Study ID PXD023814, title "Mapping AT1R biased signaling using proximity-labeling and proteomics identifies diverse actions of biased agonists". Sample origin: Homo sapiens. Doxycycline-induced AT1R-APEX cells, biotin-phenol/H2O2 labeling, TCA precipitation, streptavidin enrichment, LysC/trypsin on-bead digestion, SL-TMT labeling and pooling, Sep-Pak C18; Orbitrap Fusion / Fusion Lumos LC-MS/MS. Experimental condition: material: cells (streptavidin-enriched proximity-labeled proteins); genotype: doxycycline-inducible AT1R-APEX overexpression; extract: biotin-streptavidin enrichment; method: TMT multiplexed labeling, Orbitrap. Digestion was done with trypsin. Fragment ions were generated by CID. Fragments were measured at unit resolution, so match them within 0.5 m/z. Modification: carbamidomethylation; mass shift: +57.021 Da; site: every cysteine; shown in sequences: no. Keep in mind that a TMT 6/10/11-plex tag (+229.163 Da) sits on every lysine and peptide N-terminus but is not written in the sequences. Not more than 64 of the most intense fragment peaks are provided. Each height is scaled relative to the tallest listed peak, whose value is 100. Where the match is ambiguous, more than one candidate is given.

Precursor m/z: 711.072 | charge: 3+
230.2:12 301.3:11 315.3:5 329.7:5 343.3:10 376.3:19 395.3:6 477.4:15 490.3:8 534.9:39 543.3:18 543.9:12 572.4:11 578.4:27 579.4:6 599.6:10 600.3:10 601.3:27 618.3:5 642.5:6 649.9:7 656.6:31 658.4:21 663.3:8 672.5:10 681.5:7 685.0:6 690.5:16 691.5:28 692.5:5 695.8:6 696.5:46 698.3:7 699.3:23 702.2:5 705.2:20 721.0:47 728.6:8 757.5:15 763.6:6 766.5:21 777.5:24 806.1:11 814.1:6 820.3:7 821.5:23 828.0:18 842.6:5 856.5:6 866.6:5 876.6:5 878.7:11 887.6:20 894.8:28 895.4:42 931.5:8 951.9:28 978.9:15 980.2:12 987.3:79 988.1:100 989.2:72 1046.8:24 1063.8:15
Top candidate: unassigned
Measured neutral mass: 2130.194 Da